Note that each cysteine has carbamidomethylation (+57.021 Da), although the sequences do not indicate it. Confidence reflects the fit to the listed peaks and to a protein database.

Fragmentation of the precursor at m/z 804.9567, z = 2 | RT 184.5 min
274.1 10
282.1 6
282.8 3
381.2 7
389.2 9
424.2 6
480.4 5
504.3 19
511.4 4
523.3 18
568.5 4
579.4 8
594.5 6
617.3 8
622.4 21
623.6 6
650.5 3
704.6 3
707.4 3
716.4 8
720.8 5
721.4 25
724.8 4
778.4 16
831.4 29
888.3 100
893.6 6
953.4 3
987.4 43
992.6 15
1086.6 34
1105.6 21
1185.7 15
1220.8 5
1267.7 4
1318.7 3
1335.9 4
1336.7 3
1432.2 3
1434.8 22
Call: AAPIAVVVGDVLDDVR
Est. probability: 0.99
Mods: none; Calculated mass: 1607.8883 Da; Bonds covered: 11 of 15; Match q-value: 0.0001; Precursor neutral mass: 1607.899 Da; Order not fixed by the main ion series: A1-A5
Peak annotations:
274.1 10 y2
282.1 6 ?
282.8 3 ?
381.2 7 ?
389.2 9 y3
424.2 6 b5
480.4 5 ?
504.3 19 y4
511.4 4 ?
523.3 18 b6
568.5 4 ?
579.4 8 ?
594.5 6 a7
617.3 8 y5
622.4 21 b7
623.6 6 ?
650.5 3 ?
704.6 3 ?
707.4 3 ?
716.4 8 y6
720.8 5 ?
721.4 25 b8
724.8 4 ?
778.4 16 b9
831.4 29 y7
888.3 100 y8
893.6 6 b10
953.4 3 ?
987.4 43 y9
992.6 15 b11
1086.6 34 y10
1105.6 21 b12
1185.7 15 y11
1220.8 5 b13
1267.7 4 ?
1318.7 3 b14-NH3
1335.9 4 b14
1336.7 3 b14 isotope
1432.2 3 ?
1434.8 22 b15

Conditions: Sample species: Leishmania donovani. Deep proteome profiling of Leishmania donovani HU3 promastigotes used for proteogenomic re-annotation of the genome, including new protein-coding genes, N-terminal extensions and post-translational modifications. A single cultured sample was digested by different procedures (S-Trap or in-gel, trypsin or chymotrypsin) and analysed by LC-MS/MS; there are no experimental groups. Conditions of this sample: strain: HU3; material: promastigote cells; time: mid-logarithmic growth phase; medium: RPMI with 10% fetal bovine serum and hemin. Protease for the digest: trypsin. Run on LTQ Orbitrap Velos. The fragment scans are low resolution (about ±0.5 m/z).